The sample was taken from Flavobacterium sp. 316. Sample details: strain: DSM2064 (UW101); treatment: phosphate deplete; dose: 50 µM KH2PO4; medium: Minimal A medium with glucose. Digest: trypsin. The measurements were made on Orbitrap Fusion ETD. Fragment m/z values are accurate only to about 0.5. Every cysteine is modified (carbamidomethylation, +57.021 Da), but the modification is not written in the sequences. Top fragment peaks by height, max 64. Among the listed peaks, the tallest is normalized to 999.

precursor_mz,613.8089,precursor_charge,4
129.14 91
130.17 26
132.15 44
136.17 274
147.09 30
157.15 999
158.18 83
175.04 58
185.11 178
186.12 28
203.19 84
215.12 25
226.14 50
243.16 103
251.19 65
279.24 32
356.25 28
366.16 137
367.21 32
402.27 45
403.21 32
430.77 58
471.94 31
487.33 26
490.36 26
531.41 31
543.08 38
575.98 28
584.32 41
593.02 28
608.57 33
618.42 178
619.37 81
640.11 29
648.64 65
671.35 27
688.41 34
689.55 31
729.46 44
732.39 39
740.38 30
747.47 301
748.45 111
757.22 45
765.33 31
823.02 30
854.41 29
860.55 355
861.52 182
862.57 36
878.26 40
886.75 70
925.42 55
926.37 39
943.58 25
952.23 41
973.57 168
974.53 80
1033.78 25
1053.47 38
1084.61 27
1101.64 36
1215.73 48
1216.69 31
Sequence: AISDYMKDNAQNQLLESERVK - 99%
Modifications: none
Monoisotopic mass: 2451.2064 Da
Precursor mass error: +0.0 ppm
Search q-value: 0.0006
Protein: Gliding motility protein GldO (BB050_00766, A0A1G5KDD9)
Measured neutral mass: 2451.206 Da
Order taken from the database: A1-I2, S3-D4, K7-Q11, R19-V20
Fragment assignments: {"147.09": "y1", "402.27": "y3", "531.41": "y4", "618.42": "y5", "747.47": "y6", "860.55": "y7", "430.77": "y7(2+)", "973.57": "y8", "487.33": "y8(2+)", "1101.64": "y9", "1215.73": "y10", "608.57": "y10(2+)", "886.75": "y15(2+)", "952.23": "y16(2+)", "1033.78": "y17(2+)", "185.11": "b2", "740.38": "b13(2+)", "129.14": "y1-H2O", "729.46": "y6-H2O", "1084.61": "y9-NH3", "157.15": "a2", "136.17": "Imm-Y", "748.45": "y6+i", "861.52": "y7+i", "974.53": "y8+i", "1216.69": "y10+i"}